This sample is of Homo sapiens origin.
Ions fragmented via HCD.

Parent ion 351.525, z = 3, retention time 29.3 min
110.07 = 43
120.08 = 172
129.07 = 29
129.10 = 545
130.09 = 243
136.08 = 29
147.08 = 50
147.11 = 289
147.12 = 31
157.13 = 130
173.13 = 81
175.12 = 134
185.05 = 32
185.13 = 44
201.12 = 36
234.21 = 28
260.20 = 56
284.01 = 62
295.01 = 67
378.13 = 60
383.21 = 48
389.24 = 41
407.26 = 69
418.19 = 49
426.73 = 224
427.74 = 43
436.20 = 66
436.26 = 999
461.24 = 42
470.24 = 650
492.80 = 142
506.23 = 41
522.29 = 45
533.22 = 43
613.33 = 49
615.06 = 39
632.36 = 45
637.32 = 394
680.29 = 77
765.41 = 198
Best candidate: LSSKDDFIK
Est. probability: 99%
PTMs: none; Formula: C47H77N11O16; Calculated monoisotopic mass: 1051.5550 Da; Explained intensity: 59%; From protein: Caspase recruitment domain-containing protein 9 (CARD9, Q9H257); Species: Homo sapiens; Neutral mass: 1051.553 Da
Explained peaks:
y1	147.11
y2	260.20
y3	407.26
y4	522.29
y5	637.32
y6	765.41
y6++	383.21
y7++	426.73
y8++	470.24
b2	201.12
y1-H2O	129.10
y1-NH3	130.09
y8-H2O++	461.24
a2	173.13
int DDF	378.13
int SSKD	418.19
immonium F	120.08